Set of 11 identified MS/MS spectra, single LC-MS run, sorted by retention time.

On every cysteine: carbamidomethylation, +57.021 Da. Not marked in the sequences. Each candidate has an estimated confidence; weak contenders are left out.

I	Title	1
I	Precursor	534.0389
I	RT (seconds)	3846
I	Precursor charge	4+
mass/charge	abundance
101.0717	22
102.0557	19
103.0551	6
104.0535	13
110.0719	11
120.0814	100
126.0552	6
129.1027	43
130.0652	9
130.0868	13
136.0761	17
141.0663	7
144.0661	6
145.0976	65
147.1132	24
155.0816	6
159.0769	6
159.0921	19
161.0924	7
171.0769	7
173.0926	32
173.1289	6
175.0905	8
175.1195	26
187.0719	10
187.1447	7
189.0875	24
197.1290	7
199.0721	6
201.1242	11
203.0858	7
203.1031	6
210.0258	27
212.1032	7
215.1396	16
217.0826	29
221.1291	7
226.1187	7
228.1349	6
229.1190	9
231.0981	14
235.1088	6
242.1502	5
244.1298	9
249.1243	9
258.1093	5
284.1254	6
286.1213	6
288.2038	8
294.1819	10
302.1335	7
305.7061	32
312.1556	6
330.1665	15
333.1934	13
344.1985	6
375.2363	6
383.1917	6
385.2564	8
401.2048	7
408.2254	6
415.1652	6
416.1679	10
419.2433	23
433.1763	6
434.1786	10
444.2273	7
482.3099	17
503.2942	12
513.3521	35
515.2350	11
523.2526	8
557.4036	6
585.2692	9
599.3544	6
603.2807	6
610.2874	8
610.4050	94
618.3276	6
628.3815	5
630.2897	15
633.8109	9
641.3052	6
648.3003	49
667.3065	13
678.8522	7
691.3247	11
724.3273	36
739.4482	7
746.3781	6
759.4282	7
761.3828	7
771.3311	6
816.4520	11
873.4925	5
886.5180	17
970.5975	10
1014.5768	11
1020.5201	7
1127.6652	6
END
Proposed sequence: TASEINFDKLQFEPPLRK, 0.99
Calculated mass: 2132.1266 Da; Source protein: Mitogen-activated protein kinase kinase kinase kinase 5 (MAP4K5, Q9Y4K4); Residues the ladder does not order: T1-A2, S3-I5, F7-D8, P15-R17
Ion assignments: 120.0814 F immonium | 610.4050 y5 | 145.0976 a2 | 129.1027 y1-18 | 513.3521 y4 | 173.0926 b2 | 305.7061 y5(2+) | 147.1132 y1 | 101.0717 Q immonium | 102.0557 E immonium | 886.5180 y7 | 330.1665 internal SEI | 130.0868 y1-17 | 1014.5768 y8 | 816.4520 y13(2+) | 759.4282 y12(2+) | 739.4482 y6 | 401.2048 internal ASEI | 312.1556 internal SEI-18 | 155.0816 b2-18 | 1127.6652 y9 | 628.3815 y10(2+)

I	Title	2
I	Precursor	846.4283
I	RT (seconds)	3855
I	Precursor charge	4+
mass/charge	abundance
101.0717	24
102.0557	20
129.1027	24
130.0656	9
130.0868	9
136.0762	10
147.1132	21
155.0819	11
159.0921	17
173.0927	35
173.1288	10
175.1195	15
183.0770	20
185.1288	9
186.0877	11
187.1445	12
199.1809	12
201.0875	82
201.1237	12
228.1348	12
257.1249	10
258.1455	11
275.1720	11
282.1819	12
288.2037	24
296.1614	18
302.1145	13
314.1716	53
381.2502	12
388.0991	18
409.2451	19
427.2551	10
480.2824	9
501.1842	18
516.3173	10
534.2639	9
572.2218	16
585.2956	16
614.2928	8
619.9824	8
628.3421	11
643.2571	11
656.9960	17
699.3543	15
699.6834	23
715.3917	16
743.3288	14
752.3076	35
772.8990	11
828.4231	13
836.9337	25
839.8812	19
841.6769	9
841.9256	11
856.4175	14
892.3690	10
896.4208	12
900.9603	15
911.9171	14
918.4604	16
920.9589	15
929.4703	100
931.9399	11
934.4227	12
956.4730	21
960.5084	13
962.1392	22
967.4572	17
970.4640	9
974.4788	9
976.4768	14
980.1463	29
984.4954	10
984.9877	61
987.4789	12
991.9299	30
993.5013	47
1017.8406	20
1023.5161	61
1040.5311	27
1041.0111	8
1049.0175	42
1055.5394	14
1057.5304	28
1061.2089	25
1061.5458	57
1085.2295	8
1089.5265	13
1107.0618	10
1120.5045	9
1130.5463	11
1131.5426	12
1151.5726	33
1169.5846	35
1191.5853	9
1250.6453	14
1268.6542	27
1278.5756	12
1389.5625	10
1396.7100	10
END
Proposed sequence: EALLAQREEEVQQGQQDLEKEREELQQK as its M+1 isotope, 0.90
Calculated mass: 3380.6808 Da; Source protein: A-kinase anchor protein 13 (AKAP13, Q12802); Residues the ladder does not order: E1-A2, Q6-E9, L18-E24, L25-Q26
Ion assignments: 929.4703 y15(2+) | 201.0875 b2 | 984.9877 y16-17(2+) | 1023.5161 y25(3+) | 1061.5458 y26(3+) isotope | 314.1716 b3 | 993.5013 y16(2+) | 1049.0175 y17-17(2+) | 173.0927 a2 | 1169.5846 b10 | 1151.5726 b10-18 | 1057.5304 y17(2+) | 1268.6542 b11 | 1040.5311 b9 | 836.9337 y13(2+) | 1061.2089 y26(3+) | 101.0717 Q immonium | 129.1027 y1-18 | 962.1392 y23(3+) | 147.1132 y1 | 102.0557 a1 | 183.0770 b2-18 | 409.2451 b4-18 | 296.1614 b3-18 | 585.2956 b10(2+) | 715.3917 y11(2+) | 900.9603 y14(2+) | 920.9589 y15-17(2+) | 1250.6453 b11-18 | 828.4231 y13-17(2+) | 1089.5265 b19-17(2+) | 228.1348 internal VQ | 841.9256 parent-17(4+) | 258.1455 y2-17 | 186.0877 internal QG | 772.8990 y12(2+) | 275.1720 y2 | 257.1249 internal QQ | 984.4954 y16-18(2+) | 427.2551 b4 | 516.3173 y4 | 1396.7100 b12 | 1107.0618 y18(2+) | 841.6769 parent-18(4+) | 130.0868 y1-17 | 480.2824 b5-18 | 185.1288 internal AL | 619.9824 y15(3+)

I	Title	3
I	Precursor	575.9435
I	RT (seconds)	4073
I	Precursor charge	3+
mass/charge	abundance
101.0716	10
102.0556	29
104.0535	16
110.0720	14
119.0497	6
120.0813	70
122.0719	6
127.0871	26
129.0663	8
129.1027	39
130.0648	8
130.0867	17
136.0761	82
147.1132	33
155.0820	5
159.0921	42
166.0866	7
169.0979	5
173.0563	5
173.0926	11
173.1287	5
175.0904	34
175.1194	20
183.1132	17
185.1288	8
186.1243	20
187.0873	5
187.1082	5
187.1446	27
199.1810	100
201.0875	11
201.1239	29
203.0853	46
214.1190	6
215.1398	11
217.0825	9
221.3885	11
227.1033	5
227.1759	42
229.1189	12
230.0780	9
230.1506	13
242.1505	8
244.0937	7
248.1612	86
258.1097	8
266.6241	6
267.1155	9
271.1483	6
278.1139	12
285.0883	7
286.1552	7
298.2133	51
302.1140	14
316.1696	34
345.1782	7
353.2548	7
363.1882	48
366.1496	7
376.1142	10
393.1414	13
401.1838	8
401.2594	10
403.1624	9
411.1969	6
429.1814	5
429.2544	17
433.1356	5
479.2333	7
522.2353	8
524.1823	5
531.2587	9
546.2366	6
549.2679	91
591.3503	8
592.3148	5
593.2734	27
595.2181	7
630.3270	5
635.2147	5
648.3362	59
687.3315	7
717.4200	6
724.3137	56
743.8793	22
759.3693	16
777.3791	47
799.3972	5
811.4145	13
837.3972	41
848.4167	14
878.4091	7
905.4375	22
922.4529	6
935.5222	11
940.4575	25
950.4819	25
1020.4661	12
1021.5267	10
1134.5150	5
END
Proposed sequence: LIAMYNDGAEVWDTK, 0.99
Calculated mass: 1724.8080 Da; Source protein: WD repeat-containing protein 11 (WDR11, Q9BZH6); Residues the ladder does not order: none
Ion assignments: 199.1810 a2 | 549.2679 y4 | 248.1612 y2 | 136.0761 Y immonium | 648.3362 y5 | 298.2133 b3 | 363.1882 y3 | 777.3791 y6 | 203.0853 internal AM | 227.1759 b2 | 159.0921 W immonium | 129.1027 y1-18 | 175.0904 internal AM-28 | 316.1696 internal IAM | 147.1132 y1 | 201.1239 internal EV-28 | 102.0556 E immonium | 905.4375 y8 | 130.0867 y1-17 | 429.2544 b4 | 104.0535 M immonium | 759.3693 y6-18 | 848.4167 y7 | 302.1140 internal WD | 230.1506 y2-18 | 393.1414 internal YND | 229.1189 internal EV | 1020.4661 y9 | 278.1139 internal YN | 201.0875 internal AE | 173.0926 y3-18(2+) | 101.0716 internal GA-28 | 401.2594 a4 | 230.0780 internal ND | 217.0825 internal DT | 531.2587 y4-18 | 403.1624 internal WDT | 258.1097 internal GAE | 401.1838 internal VWD | 129.0663 internal GA | 185.1288 internal IA | 345.1782 y3-18 | 286.1552 internal VW | 479.2333 internal IAMY | 366.1496 internal AMY | 878.4091 b8 | 244.0937 internal DGA | 266.6241 y4-17(2+) | 173.0563 internal DG | 592.3148 b5 | 1134.5150 y10 | 524.1823 internal MYND | 630.3270 y5-18

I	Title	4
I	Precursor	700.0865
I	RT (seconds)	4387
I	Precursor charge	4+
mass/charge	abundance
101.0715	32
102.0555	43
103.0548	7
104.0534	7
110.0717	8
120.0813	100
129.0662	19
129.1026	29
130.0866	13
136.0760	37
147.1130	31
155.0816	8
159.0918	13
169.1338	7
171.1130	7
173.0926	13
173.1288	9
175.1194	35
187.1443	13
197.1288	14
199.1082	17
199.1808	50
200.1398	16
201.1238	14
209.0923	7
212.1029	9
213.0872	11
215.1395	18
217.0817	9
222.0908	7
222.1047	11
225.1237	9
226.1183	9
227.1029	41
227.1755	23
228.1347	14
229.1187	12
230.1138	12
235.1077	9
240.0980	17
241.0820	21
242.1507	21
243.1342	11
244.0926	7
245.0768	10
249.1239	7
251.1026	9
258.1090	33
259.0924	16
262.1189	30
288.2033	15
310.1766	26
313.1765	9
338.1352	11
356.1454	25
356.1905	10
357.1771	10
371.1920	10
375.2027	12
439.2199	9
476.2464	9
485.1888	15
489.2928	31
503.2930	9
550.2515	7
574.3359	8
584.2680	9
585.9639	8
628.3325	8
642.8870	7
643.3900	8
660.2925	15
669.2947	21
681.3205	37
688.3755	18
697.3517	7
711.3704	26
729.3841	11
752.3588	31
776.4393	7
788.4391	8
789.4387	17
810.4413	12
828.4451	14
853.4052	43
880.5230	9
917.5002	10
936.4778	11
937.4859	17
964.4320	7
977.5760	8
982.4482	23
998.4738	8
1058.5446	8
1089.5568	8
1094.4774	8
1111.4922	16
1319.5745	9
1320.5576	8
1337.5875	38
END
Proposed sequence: LLGADSATVFNIQEPEEETANQEYK as its M+1 isotope, 0.90
Calculated mass: 2795.3137 Da; Source protein: Palladin (PALLD, Q8WX93); Residues the ladder does not order: G3-A7, F10-N11, I12-E14, P15-E16, N21-Q22
Ion assignments: 120.0813 F immonium | 199.1808 a2 | 102.0555 E immonium | 853.4052 y7 | 1337.5875 y11 | 136.0760 Y immonium | 681.3205 y5 | 101.0715 Q immonium | 147.1130 y1 | 752.3588 y6 | 129.1026 y1-18 | 711.3704 b8-18 | 310.1766 y2 | 356.1454 internal EPE | 982.4482 y8 | 227.1755 b2 | 242.1507 internal LGA | 669.2947 y11(2+) | 1111.4922 y9 | 660.2925 y11-18(2+) | 485.1888 internal EPEE | 828.4451 b9 | 130.0866 y1-17 | 810.4413 b9-18 | 375.2027 internal FNI | 729.3841 b8 | 338.1352 internal EPE-18 | 357.1771 internal LGAD | 371.1920 internal IQE | 356.1905 internal NIQ | 439.2199 y3 | 1319.5745 y11-18 | 1089.5568 b11 | 1320.5576 y11-17 | 628.3325 b7 | 244.0926 internal GAD | 550.2515 y4-17 | 964.4320 y8-18

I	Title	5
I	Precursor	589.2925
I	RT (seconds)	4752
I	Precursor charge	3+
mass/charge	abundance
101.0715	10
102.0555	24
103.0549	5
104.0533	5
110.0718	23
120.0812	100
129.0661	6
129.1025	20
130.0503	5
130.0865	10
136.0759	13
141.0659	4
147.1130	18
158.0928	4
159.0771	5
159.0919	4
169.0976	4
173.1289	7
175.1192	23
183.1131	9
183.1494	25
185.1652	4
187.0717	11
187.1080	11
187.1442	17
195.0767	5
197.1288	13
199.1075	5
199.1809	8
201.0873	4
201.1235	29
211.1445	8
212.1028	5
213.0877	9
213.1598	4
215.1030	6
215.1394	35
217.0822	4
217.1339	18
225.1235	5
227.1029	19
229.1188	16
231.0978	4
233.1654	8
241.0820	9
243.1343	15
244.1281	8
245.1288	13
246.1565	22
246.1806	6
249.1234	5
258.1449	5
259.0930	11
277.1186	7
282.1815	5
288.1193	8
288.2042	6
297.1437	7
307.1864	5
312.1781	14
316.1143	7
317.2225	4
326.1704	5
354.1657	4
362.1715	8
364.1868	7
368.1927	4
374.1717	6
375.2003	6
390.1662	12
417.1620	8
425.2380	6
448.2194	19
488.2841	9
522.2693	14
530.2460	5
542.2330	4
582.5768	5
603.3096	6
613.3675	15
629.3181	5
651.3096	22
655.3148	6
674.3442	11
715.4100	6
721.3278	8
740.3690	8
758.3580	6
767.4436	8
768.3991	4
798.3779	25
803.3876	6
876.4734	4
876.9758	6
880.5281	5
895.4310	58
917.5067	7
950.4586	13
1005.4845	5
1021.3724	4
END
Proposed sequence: EVLTGEEIPFEFEAR, 0.99
Calculated mass: 1764.8570 Da; Source protein: Intermembrane lipid transfer protein VPS13D (VPS13D, Q5THJ4); Residues the ladder does not order: E1-V2, L3-E6
Ion assignments: 120.0812 F immonium | 895.4310 y7 | 201.1235 a2 | 798.3779 y6 | 102.0555 a1 | 175.1192 y1 | 246.1565 y2 | 651.3096 y5 | 448.2194 y7(2+) | 229.1188 b2 | 522.2693 y4 | 417.1620 internal TGEE | 288.1193 internal TGE | 316.1143 internal GEE | 425.2380 b4-18 | 758.3580 b7 | 374.1717 internal PFE | 375.2003 y3 | 629.3181 b6 | 158.0928 y1-17

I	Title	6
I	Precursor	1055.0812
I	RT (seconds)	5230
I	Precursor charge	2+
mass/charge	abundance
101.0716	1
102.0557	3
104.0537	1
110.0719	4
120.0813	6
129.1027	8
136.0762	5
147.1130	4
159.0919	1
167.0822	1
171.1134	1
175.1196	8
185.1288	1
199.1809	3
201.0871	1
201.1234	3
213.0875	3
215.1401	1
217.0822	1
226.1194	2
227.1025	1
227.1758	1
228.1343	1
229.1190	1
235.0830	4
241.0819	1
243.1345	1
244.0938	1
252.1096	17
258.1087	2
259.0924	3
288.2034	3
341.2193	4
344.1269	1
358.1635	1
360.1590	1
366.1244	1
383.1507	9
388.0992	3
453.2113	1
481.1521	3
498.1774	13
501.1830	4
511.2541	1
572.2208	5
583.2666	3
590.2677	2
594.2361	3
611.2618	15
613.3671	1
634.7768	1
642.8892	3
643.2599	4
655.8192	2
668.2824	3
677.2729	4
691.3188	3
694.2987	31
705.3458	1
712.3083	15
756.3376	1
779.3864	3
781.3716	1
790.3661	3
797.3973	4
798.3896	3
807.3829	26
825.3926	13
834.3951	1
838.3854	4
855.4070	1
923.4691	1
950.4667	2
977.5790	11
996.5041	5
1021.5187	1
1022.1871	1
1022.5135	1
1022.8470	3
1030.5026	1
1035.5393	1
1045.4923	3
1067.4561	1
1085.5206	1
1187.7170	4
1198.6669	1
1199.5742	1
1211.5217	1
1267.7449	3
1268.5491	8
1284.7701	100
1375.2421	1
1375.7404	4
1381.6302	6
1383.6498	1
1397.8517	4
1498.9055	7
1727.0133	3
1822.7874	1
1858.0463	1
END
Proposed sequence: NHMDITIPPLPPVAPEVLR, 0.99
Calculated mass: 2108.1452 Da; Source protein: Constitutive coactivator of PPAR-gamma-like protein 2 (FAM120C, Q9NX05); Residues the ladder does not order: N1-H2, P9-L10, P11-A14, P15-V17
Ion assignments: 1284.7701 y12 | 694.2987 b6-18 | 807.3829 b7-18 | 252.1096 b2 | 712.3083 b6 | 611.2618 b5 | 498.1774 b4 | 825.3926 b7 | 977.5790 y9 | 383.1507 b3 | 175.1196 y1 | 1498.9055 y14 | 1187.7170 y11 | 1397.8517 y13 | 110.0719 H immonium | 235.0830 b2-17 | 797.3973 a7 | 288.2034 y2 | 583.2666 a5 | 1267.7449 y12-17 | 481.1521 b4-17 | 594.2361 b5-17 | 1727.0133 y16 | 642.8892 y12(2+) | 102.0557 E immonium | 201.1234 internal DI-28 | 227.1025 internal PE | 1858.0463 y17 | 613.3671 y5 | 229.1190 internal DI | 215.1401 internal IT | 171.1134 internal VA | 360.1590 internal MDI | 104.0537 M immonium | 366.1244 b3-17

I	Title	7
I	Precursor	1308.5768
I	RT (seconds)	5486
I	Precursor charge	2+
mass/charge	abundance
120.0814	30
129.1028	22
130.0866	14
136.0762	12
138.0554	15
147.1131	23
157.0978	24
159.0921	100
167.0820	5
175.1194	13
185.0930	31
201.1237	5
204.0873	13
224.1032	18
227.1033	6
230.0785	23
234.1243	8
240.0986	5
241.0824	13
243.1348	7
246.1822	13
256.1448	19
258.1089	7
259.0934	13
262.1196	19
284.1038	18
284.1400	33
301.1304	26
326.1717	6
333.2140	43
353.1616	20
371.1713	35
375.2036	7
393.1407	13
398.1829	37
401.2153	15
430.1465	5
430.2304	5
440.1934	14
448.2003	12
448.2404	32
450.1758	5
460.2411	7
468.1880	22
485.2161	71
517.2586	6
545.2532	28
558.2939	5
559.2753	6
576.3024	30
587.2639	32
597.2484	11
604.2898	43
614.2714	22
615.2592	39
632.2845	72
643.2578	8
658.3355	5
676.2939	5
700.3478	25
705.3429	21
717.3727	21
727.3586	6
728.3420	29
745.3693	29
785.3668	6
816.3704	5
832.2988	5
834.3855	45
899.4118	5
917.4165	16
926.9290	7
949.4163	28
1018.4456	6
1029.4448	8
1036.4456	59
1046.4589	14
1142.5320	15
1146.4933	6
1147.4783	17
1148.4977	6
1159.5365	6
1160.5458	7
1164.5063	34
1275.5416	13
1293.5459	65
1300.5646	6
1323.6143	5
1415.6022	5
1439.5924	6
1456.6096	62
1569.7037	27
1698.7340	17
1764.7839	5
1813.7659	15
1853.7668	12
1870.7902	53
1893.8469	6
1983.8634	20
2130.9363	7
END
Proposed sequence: SPWNFLGDELYEQSDEEQDSVK as its M+1 isotope, 0.90
Calculated mass: 2614.1347 Da; Source protein: Putative lipid scramblase CLPTM1 (CLPTM1, O96005); Residues the ladder does not order: S1-P2
Ion assignments: 159.0921 W immonium | 632.2845 b5 | 485.2161 b4 | 1293.5459 y11 | 1456.6096 y12 | 1036.4456 y9 | 1870.7902 y16 | 834.3855 y7 | 604.2898 a5 | 333.2140 y3 | 615.2592 b5-17 | 398.1829 internal PWN | 371.1713 b3 | 1164.5063 y10 | 284.1400 internal PW | 448.2404 y4 | 185.0930 b2 | 576.3024 y5 | 120.0814 F immonium | 728.3420 b6-17 | 745.3693 b6 | 545.2532 internal PWNF | 949.4163 y8 | 1569.7037 y13 | 301.1304 internal WN | 157.0978 a2 | 147.1131 y1 | 129.1028 y1-18 | 614.2714 b5-18 | 468.1880 b4-17 | 705.3429 y6 | 717.3727 a6 | 1983.8634 y17 | 353.1616 b3-18 | 256.1448 internal PW-28 | 262.1196 internal NF | 1698.7340 y14 | 1147.4783 y10-17 | 917.4165 b8 | 1813.7659 y15 | 1046.4589 b9 | 130.0866 y1-17 | 1275.5416 y11-18 | 246.1822 y2 | 259.0934 internal EE | 241.0824 internal EE-18 | 136.0762 Y immonium | 448.2003 internal WNF | 1853.7668 y16-17 | 234.1243 internal NF-28 | 375.2036 internal NFL | 243.1348 internal EL | 258.1089 internal EQ | 1160.5458 b10 isotope | 2130.9363 y18 | 727.3586 b6-18 | 559.2753 y5-17 | 1159.5365 b10 | 1146.4933 y10-18 | 785.3668 b7-17 | 1439.5924 y12-17 | 816.3704 y7-18 | 167.0820 b2-18 | 658.3355 internal PWNFL | 558.2939 y5-18 | 240.0986 internal EQ-18 | 430.2304 y4-18 | 899.4118 b8-18

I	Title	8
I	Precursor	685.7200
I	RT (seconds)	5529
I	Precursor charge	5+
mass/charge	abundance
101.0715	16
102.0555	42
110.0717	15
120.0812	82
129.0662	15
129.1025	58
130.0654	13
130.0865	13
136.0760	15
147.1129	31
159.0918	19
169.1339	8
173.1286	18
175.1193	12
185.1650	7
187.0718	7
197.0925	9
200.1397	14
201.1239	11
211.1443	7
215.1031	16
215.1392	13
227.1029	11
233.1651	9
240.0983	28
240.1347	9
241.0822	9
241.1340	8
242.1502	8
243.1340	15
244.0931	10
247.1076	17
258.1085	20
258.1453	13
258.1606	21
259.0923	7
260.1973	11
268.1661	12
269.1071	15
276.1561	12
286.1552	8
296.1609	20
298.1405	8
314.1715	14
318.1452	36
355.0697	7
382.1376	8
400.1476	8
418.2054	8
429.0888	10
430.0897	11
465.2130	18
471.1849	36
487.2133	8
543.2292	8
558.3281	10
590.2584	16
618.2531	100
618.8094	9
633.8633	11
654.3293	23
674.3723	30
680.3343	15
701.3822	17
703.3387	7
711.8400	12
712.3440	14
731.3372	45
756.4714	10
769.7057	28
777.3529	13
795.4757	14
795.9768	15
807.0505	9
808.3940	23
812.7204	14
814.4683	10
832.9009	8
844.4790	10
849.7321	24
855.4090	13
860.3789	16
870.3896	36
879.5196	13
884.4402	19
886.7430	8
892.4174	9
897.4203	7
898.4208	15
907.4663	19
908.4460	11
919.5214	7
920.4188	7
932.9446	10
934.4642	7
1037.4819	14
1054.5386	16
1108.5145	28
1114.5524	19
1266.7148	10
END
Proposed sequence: HMMAFIEQEANEKAEEIDAKAEEEFNIEK as its M+1 isotope, 0.85
Calculated mass: 3422.5646 Da; Residues the ladder does not order: H1-M2, A10-K13, E16-I17, E22-I27
Ion assignments: 618.2531 b5 | 120.0812 F immonium | 129.1025 y1-18 | 731.3372 b6 | 102.0555 E immonium | 471.1849 b4 | 147.1129 y1 | 769.7057 y20(3+) | 1108.5145 y9 | 654.3293 y11(2+) | 101.0715 Q immonium | 590.2584 a5 | 860.3789 b7 | 110.0717 H immonium | 269.1071 b2 | 898.4208 y23(3+) | 1037.4819 y8 | 712.3440 y12(2+) isotope | 812.7204 y21(3+) | 855.4090 y22(3+) | 130.0865 y1-17 | 258.1453 y2-18 | 276.1561 y2 | 711.8400 y12(2+) | 932.9446 y16(2+) | 618.8094 y10(2+) | 832.9009 y14(2+) | 382.1376 b3-18 | 400.1476 b3 | 703.3387 a6 | 897.4203 y15(2+)

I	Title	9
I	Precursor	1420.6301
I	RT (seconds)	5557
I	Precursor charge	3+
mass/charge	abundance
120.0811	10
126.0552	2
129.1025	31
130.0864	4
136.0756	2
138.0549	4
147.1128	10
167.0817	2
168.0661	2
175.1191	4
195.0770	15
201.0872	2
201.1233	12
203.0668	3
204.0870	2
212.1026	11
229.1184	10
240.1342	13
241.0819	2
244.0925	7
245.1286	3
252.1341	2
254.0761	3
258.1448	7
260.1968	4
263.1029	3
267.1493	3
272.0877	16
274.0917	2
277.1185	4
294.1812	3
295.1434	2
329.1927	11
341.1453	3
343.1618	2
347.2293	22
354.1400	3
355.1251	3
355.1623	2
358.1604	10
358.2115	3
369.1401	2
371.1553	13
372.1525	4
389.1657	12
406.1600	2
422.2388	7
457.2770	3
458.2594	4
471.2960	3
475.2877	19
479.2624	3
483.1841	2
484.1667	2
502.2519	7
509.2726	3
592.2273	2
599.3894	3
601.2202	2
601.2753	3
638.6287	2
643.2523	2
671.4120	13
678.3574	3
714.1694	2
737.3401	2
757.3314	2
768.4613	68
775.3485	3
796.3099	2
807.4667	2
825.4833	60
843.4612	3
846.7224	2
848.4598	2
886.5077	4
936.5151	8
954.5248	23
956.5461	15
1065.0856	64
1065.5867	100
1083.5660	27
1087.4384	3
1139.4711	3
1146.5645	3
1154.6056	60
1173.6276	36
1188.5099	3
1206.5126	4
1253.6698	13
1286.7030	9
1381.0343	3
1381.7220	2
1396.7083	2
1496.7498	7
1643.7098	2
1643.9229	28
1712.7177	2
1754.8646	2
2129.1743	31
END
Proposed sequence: DSSVLDGTDSQTGNDEEAFDFFEEQDQVAEEGPPVQSLK, 0.90
Calculated mass: 4258.8462 Da; Source protein: HCLS1-binding protein 3 (HS1BP3, Q53T59); Residues the ladder does not order: D1-S2, S3-V4, D6-T8, D9-T12, G13-Q25, P34-V35
Ion assignments: 768.4613 y7 | 825.4833 y8 | 1154.6056 y11 | 129.1025 y1-18 | 1083.5660 y10 | 954.5248 y9 | 347.2293 y3 | 475.2877 y4 | 272.0877 b3-18 | 671.4120 y6 | 1253.6698 y12 | 371.1553 b4-18 | 389.1657 b4 | 201.1233 internal SL | 229.1184 internal LD | 147.1128 y1 | 120.0811 F immonium | 936.5151 y9-18 | 502.2519 b5 | 1496.7498 y14 | 422.2388 internal PPVQ | 244.0925 internal QD | 277.1185 internal FE | 130.0864 y1-17 | 372.1525 internal QDQ | 458.2594 y4-17 | 260.1968 y2 | 1206.5126 b12 | 457.2770 y4-18 | 1188.5099 b12-18 | 267.1493 internal FF-28 | 509.2726 internal PPVQS | 203.0668 b2 | 294.1812 internal PPV | 263.1029 internal FD | 775.3485 b8 | 1381.7220 y13 | 295.1434 internal FF | 343.1618 internal DQV | 757.3314 b8-18 | 807.4667 y8-18 | 201.0872 internal EA | 406.1600 internal FEE | 252.1341 internal GPP

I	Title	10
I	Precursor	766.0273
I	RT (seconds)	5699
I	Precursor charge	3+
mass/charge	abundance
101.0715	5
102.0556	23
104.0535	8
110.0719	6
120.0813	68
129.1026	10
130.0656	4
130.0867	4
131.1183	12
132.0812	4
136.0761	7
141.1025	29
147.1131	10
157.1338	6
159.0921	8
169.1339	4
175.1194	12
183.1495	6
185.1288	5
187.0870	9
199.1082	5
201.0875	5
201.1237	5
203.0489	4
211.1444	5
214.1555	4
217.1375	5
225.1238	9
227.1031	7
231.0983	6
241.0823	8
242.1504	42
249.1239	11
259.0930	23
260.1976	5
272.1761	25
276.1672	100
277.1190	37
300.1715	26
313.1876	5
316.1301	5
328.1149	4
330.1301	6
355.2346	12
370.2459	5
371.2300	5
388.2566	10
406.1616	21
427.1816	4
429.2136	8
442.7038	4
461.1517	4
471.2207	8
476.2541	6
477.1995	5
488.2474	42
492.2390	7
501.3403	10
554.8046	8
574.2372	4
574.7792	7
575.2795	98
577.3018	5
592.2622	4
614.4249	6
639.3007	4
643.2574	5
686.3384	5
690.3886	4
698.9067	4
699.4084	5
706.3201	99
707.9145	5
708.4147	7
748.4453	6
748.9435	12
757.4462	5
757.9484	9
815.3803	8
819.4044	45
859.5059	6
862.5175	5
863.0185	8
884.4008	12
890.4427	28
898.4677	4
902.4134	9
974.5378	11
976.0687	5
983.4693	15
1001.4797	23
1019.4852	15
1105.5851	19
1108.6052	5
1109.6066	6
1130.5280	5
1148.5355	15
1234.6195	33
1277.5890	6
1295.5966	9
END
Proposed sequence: LQLSDEESVFEEALMSPDTR, 0.99
Calculated mass: 2295.0577 Da; Source protein: Pleckstrin homology-like domain family B member 2 (PHLDB2, Q86SQ0); Residues the ladder does not order: L1-Q2, S4-E6, F10-E11, P17-D18
Ion assignments: 276.1672 y2 | 706.3201 y6 | 575.2795 y5 | 120.0813 F immonium | 819.4044 y7 | 488.2474 y4 | 242.1504 b2 | 277.1190 internal FE | 890.4427 y8 | 1001.4797 b9 | 102.0556 E immonium | 259.0930 internal EE | 406.1616 internal FEE | 1019.4852 y9 | 1148.5355 parent(2+) | 983.4693 b9-18 | 175.1194 y1 | 884.4008 b8-18 | 355.2346 b3 | 249.1239 internal FE-28 | 902.4134 b8 | 1295.5966 y11 | 225.1238 b2-17 | 241.0823 internal EE-18 | 815.3803 b7 | 104.0535 M immonium | 471.2207 y4-17 | 1277.5890 b11 | 157.1338 internal AL-28 | 330.1301 internal EEA | 231.0983 internal EE-28 | 686.3384 b6 | 201.0875 internal EA | 201.1237 internal LS | 477.1995 internal FEEA | 101.0715 Q immonium | 185.1288 internal AL | 639.3007 y11-18(2+) | 461.1517 internal SDEE | 214.1555 a2

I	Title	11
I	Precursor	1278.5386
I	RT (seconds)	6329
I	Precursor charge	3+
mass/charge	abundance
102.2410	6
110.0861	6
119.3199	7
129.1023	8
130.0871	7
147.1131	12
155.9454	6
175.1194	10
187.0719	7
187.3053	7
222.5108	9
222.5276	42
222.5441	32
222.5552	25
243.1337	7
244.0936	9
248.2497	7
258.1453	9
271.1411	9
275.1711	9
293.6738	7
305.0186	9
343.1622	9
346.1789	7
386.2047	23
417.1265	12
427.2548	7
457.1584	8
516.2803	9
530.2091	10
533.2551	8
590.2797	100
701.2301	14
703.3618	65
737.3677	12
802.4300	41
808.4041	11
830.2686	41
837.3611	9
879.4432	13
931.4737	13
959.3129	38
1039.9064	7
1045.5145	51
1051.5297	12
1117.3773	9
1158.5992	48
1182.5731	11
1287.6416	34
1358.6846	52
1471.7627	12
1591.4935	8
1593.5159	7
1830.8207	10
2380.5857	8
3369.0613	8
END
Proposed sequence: DPDEDEEEGTDEDDLEADDDLLAELNEVLGEEQK, 0.99
Calculated mass: 3832.5818 Da; Source protein: Coiled-coil and C2 domain-containing protein 1A (CC2D1A, Q6P1N0); Residues the ladder does not order: D1-E4, D5-E6, G9-T10, D11-D14, L15-L21
Ion assignments: 590.2797 y5 | 703.3618 y6 | 1358.6846 y12 | 1045.5145 y9 | 1158.5992 y10 | 830.2686 b7 | 802.4300 y7 | 959.3129 b8 | 1287.6416 y11 | 386.2047 y3-18 | 701.2301 b6 | 931.4737 y8 | 1471.7627 y13 | 147.1131 y1 | 417.1265 internal ADDD | 343.1622 internal NEV | 244.0936 internal NE | 275.1711 y2 | 1117.3773 b10 | 258.1453 y2-17 | 1591.4935 b14 | 457.1584 b4 | 129.1023 y1-18 | 533.2551 y4 | 243.1337 internal LE | 187.0719 internal EG | 427.2548 internal LLAE | 130.0871 y1-17

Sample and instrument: Sample organism: Homo sapiens. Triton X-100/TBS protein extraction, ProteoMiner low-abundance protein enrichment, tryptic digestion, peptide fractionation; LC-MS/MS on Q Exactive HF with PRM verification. Recorded for this sample: material: kidney tissue; method: LC-MS/MS, Q Exactive HF. enzyme=trypsin. The experiment used HCD for fragmentation.